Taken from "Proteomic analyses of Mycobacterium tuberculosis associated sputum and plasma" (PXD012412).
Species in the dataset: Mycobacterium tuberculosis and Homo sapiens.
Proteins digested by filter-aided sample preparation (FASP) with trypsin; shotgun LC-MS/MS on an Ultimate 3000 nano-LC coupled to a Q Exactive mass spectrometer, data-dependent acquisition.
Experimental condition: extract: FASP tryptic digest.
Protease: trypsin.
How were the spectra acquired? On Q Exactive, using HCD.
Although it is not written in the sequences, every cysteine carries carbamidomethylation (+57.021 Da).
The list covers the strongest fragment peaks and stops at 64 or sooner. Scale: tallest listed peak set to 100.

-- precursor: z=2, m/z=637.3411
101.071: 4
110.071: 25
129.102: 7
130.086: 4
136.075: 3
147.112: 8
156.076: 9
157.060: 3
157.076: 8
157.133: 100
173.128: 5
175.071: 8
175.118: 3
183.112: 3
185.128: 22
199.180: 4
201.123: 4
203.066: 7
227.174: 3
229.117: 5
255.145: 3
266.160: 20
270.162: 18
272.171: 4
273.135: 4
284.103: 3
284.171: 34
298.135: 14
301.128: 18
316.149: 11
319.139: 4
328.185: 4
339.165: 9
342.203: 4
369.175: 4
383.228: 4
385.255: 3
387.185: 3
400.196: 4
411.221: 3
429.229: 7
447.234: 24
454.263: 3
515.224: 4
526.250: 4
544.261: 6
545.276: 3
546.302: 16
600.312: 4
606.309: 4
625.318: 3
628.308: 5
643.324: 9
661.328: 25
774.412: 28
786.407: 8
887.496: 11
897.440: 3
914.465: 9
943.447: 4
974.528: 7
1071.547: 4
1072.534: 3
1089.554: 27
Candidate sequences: {"EVASLDLVSQGR": "95%"}
Chemical formula: C53H92N16O20; Calculated monoisotopic mass: 1272.6674 Da; Error: +0.2 ppm; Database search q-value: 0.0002; Source protein: Conserved protein (Rv3079c, I6XG43); Protein's organism: Mycobacterium tuberculosis; Order not fixed by the main ion series: E1-V2, D6-L7, Q10-G11
Identified fragments:
101.071: 4 [imm(Q)]
110.071: 25 [none]
129.102: 7 [none]
130.086: 4 [none]
136.075: 3 [none]
147.112: 8 [none]
156.076: 9 [none]
157.060: 3 [none]
157.076: 8 [none]
157.133: 100 [none]
173.128: 5 [none]
175.071: 8 [none]
175.118: 3 [y1]
183.112: 3 [none]
185.128: 22 [none]
199.180: 4 [none]
201.123: 4 [a2]
203.066: 7 [none]
227.174: 3 [none]
229.117: 5 [b2]
255.145: 3 [none]
266.160: 20 [none]
270.162: 18 [none]
272.171: 4 [none]
273.135: 4 [none]
284.103: 3 [none]
284.171: 34 [none]
298.135: 14 [none]
301.128: 18 [none]
316.149: 11 [none]
319.139: 4 [none]
328.185: 4 [none]
339.165: 9 [none]
342.203: 4 [none]
369.175: 4 [b4-H2O]
383.228: 4 [none]
385.255: 3 [none]
387.185: 3 [b4]
400.196: 4 [none]
411.221: 3 [none]
429.229: 7 [none]
447.234: 24 [y4]
454.263: 3 [none]
515.224: 4 [none]
526.250: 4 [none]
544.261: 6 [none]
545.276: 3 [none]
546.302: 16 [y5]
600.312: 4 [none]
606.309: 4 [none]
625.318: 3 [none]
628.308: 5 [none]
643.324: 9 [none]
661.328: 25 [none]
774.412: 28 [y7]
786.407: 8 [none]
887.496: 11 [y8]
897.440: 3 [none]
914.465: 9 [b9]
943.447: 4 [none]
974.528: 7 [y9]
1071.547: 4 [none]
1072.534: 3 [none]
1089.554: 27 [none]